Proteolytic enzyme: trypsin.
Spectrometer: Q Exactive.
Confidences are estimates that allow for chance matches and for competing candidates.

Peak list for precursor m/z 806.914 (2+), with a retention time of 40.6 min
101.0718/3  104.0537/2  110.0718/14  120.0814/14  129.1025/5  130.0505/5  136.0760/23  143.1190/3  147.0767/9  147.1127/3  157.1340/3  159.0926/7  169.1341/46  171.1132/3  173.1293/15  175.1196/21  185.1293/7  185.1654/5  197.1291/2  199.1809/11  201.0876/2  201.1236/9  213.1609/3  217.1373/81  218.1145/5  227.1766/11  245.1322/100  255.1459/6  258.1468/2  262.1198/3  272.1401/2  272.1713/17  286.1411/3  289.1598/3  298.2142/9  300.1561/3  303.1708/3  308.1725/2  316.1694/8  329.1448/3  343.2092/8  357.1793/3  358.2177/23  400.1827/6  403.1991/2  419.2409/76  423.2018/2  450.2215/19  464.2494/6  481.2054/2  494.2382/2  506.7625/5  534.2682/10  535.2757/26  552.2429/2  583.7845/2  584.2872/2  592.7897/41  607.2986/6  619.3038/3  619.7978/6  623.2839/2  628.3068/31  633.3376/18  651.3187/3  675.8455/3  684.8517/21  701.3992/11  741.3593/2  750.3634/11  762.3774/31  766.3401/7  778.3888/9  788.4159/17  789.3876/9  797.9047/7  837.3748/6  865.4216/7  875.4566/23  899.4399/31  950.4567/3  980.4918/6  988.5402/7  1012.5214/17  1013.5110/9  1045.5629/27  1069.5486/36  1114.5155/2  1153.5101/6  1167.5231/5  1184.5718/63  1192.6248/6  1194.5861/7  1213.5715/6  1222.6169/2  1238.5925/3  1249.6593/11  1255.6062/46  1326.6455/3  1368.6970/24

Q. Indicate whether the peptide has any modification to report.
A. Yes. Present: deamidation on N5.

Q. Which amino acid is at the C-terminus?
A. Arginine, symbol R.

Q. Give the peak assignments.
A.
ion	m/z
b2	245.1322
a2	217.1373
y3	419.2409
y10	1184.5718
y11	1255.6062
y10(2+)	592.7897
y9	1069.5486
y11(2+)	628.3068
y7	899.4399
y6	762.3774
y9(2+)	535.2757
y12	1368.6970
b3	358.2177
y12(2+)	684.8517
y1	175.1196
y7(2+)	450.2215
y5	633.3376
y2	272.1713
y8	1012.5214
F immonium	120.0814
H immonium	110.0718
y13(2+)	750.3634
y4	534.2682
internal MLA	316.1694
p-H2O(2+)	797.9047
internal LA	185.1293
b11	1194.5861
y2-NH3	255.1459
y11-NH3(2+)	619.7978
b9	980.4918
y8(2+)	506.7625
y12-H2O(2+)	675.8455
internal GL-CO	143.1190
y11-H2O(2+)	619.3038
y11-NH3	1238.5925
internal LAN[Deamidated]	300.1561
internal N[Deamidated]GL	286.1411
internal GL	171.1132
internal LA-CO	157.1340
internal LAN[Deamidated]G	357.1793
internal GLH	308.1725
y10-H2O(2+) 13C	584.2872
y10-H2O(2+)	583.7845
y13-H2O(2+)	741.3593
internal N[Deamidated]GLH	423.2018
M immonium	104.0537
internal HEVD	481.2054

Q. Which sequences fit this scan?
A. LMLAN[Deamidated]GLHEVDFPR (confidence 99%)

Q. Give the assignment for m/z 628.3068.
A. What appears at m/z 628.3068 is y11(2+), namely the last 11 residues (ANGLHEVDFPR), charge 2+.